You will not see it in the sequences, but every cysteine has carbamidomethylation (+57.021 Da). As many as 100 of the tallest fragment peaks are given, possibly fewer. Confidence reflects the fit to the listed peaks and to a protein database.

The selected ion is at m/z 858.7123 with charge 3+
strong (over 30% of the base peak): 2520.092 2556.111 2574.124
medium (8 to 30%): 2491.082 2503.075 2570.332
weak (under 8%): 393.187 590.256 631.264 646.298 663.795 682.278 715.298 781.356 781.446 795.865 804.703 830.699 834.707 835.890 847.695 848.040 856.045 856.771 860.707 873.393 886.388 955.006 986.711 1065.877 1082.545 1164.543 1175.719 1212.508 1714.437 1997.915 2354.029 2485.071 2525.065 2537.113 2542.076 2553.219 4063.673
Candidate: unknown

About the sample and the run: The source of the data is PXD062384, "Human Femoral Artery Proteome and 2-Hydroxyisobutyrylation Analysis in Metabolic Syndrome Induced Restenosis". Taxonomy: Homo sapiens. The digest was prepared with trypsin. Run on timsTOF Pro. Multiply charged fragments may be listed at their singly charged m/z, since the data were charge-deconvoluted.